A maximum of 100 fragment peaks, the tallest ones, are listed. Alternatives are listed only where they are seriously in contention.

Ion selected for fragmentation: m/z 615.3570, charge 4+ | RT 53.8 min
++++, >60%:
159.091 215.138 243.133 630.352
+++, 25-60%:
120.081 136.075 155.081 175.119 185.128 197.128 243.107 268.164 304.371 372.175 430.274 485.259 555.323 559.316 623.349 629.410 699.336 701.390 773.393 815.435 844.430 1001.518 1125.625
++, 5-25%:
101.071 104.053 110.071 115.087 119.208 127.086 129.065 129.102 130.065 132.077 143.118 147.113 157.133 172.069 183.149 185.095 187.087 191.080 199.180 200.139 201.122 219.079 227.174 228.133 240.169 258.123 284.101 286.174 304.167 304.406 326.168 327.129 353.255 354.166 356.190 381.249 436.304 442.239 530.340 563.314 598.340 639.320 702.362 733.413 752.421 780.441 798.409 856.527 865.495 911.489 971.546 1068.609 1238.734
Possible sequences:
  LEELLPGIINQLGPDNLVNLKR (confident, 99%)
Mods: none
Elemental formula: C110H188N30O33
Monoisotopic mass: 2457.3955 Da
Explained intensity: 34%
From protein: Nascent polypeptide-associated complex subunit beta (PCOR1329_LOCUS74879, A0ABN9XA52)
Residues: 113-134
Interpreted peaks:
175.119  y(1)
530.340  y(4)
629.410  y(5)
856.527  y(7)
971.546  y(8)
1068.609  y(9)
1125.625  y(10)
563.314  y(10)^2
1238.734  y(11)
243.133  b(2)
372.175  b(3)
485.259  b(4)
598.340  b(5)
752.421  b(7)
865.495  b(8)
200.139  y(3)-NH3^2
354.166  b(3)-H2O
215.138  a(2)
268.164  internal LPG
327.129  internal PDN
356.190  internal INQ
381.249  internal LLPG
623.349  internal PGIINQ
101.071  imm Q

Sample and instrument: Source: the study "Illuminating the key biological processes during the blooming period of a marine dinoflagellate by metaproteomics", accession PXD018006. The sample material stems from Prorocentrum donghaiense. Recorded for this sample: material: cells (field phytoplankton); setting: coastal sea, dinoflagellate bloom area; extract: tryptic peptides, high-pH reversed-phase fraction. enzyme=trypsin. The measurements used Q Exactive HF as the mass spectrometer and HCD for fragmentation.